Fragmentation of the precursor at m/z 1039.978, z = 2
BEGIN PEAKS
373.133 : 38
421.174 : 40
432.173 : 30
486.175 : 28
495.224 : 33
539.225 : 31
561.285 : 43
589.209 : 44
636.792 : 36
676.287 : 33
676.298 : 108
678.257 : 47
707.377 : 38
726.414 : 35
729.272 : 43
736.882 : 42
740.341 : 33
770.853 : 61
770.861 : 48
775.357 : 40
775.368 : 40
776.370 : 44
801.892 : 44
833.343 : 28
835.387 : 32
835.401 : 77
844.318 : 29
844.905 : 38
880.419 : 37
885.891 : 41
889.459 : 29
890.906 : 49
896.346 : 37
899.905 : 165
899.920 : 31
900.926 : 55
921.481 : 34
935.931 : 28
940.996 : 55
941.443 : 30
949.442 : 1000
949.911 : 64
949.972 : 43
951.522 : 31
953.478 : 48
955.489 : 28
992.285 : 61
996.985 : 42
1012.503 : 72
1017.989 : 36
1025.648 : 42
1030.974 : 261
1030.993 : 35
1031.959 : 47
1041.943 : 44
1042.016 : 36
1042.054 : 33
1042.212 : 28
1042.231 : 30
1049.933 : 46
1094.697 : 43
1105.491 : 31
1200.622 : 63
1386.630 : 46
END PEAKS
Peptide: SSESSEANSPKSIVHEEVY (prob. 99%)
Mods: none
Chemical formula: C87H135N23O36
Monoisotopic mass: 2077.9440 Da
Explained intensity: 51%
Protein match: Seminal vesicle secretory protein 6 (Svs6, Q64356)
Organism: Mus musculus
Precursor neutral mass: 2077.941 Da
Stretches of unproven order: S1-S4, S5-E6, N8-S9, P10-I13
Ions assigned: 373.133 is b4-H2O | 539.225 is y4 | 589.209 is b6-H2O | 676.298 is y5 | 678.257 is b7 | 736.882 is y13^2+ | 770.861 is b15^2+ | 775.357 is y6 | 835.387 is b16^2+ | 844.905 is y15^2+ | 890.906 is b17-H2O^2+ | 899.905 is b17^2+ | 949.442 is b18^2+ | 1030.974 is parent-H2O^2+ | 1200.622 is y10 | 1386.630 is b14-NH3

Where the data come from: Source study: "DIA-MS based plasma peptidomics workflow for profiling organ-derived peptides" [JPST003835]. The sample analysed here came from Mus musculus. Experimental condition: material: muscle; extract: endogenous peptide extract. Enzyme field: none; sample not digested. Data were collected on timsTOF HT.